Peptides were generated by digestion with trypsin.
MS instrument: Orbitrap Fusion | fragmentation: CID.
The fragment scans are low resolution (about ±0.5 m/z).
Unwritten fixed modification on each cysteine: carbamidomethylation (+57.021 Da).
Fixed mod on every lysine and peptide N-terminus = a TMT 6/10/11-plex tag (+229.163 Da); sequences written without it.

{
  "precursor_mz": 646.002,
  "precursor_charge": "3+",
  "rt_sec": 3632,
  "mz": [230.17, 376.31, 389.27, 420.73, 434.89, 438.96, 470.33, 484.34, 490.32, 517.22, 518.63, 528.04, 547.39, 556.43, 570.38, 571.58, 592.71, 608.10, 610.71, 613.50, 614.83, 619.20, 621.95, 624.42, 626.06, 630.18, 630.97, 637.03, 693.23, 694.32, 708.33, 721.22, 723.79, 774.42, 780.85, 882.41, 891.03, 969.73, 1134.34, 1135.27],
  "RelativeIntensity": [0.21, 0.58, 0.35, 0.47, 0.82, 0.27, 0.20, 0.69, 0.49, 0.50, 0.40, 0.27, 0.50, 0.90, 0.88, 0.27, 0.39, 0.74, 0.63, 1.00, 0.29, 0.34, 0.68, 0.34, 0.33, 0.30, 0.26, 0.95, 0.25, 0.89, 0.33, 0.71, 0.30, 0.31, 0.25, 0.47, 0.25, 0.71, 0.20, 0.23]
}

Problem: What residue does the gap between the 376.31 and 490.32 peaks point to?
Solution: A difference of 114.01 is observed; it matches asparagine (N), residue mass 114.04.

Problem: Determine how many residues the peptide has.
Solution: A total of 14 residues.

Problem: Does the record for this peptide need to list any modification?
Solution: No reportable modification.

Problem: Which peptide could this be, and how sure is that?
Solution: VGQGHCVSGMGFNK
Match probability: 99%

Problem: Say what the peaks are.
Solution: 376.31 y1, 490.32 y2, 694.32 y4, 882.41 y6, 614.83 y9(2+), 708.33 b5, 434.89 b6(2+), 484.34 b7(2+), 528.04 b8(2+), 556.43 b9(2+), 621.95 b10(2+), 723.79 b12(2+), 780.85 b13(2+)

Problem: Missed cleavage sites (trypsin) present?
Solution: No missed cleavages.

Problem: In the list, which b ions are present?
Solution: b5, b6, b7, b8, b9, b10, b12 and b13.